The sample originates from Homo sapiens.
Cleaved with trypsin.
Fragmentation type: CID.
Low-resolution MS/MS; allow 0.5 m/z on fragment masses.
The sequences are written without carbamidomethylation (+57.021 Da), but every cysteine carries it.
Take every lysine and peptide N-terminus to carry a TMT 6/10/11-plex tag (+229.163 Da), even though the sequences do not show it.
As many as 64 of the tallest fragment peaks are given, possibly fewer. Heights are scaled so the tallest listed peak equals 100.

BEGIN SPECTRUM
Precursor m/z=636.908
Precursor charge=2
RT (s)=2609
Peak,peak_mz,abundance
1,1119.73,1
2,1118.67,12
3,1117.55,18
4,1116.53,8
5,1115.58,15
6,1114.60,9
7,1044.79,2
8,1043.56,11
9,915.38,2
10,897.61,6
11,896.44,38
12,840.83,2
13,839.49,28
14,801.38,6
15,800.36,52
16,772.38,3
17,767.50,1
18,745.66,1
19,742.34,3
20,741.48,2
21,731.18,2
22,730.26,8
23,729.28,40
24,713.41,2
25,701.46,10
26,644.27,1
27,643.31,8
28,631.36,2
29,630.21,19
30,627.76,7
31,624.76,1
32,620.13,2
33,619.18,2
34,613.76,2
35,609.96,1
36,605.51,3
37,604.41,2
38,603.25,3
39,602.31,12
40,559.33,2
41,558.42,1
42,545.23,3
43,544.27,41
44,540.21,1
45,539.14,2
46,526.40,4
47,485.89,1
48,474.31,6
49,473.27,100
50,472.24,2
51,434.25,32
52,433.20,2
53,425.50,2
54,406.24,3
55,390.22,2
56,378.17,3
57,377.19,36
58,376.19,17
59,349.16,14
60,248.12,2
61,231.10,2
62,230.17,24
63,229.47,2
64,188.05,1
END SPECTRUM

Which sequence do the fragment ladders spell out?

Taking the precursor at m/z 636.908 with its charge of 2+, we get a neutral mass of 1271.801 Da.

Start at 19.018 (water plus a proton) and follow the y series from the C-terminus:
y1 376.19: +357.17 = K(+229.16)
y2 473.27: +97.08 = P
y3 544.27: +71.00 = A
y4 643.31: +99.04 = V
y5 742.34: +99.03 = V
y6 839.49: +97.15 = P
y7 896.44: +56.95 = G
MH+ exceeds the last y ion by 376.37, corresponding to F with the terminal +229.16

b series, read from the N-terminus, beginning at a proton (1.007):
b1 377.19: +376.18 = F with the terminal +229.16
b2 434.25: +57.06 = G
b4 630.21: +195.96 = maybe P + V; order not shown
b5 729.28: +99.07 = V
b6 800.36: +71.08 = A
From the last b ion to the whole peptide (MH+, less water): 454.44 = maybe K(+229.16) + P; order not shown

The peptide FGPVVAPK is the match, with a theoretical mass of 1271.801 Da.

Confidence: 0.99
What each peak is:
| m/z | ion |
|---|---|
| 376.19 | y(1) |
| 473.27 | y(2) |
| 544.27 | y(3) |
| 643.31 | y(4) |
| 742.34 | y(5) |
| 839.49 | y(6) |
| 896.44 | y(7) |
| 377.19 | b(1) |
| 434.25 | b(2) |
| 630.21 | b(4) |
| 729.28 | b(5) |
| 800.36 | b(6) |
| 526.40 | y(3)-H2O |
| 349.16 | a(1) |
| 406.24 | a(2) |
| 602.31 | a(4) |
| 701.46 | a(5) |
| 772.38 | a(6) |
| 627.76 | prec-H2O++ |
| 378.17 | b(1) 13C |
| 474.31 | y(2) 13C |
| 545.23 | y(3) 13C |
| 631.36 | b(4) 13C |
| 644.27 | y(4) 13C |
| 730.26 | b(5) 13C |
| 801.38 | b(6) 13C |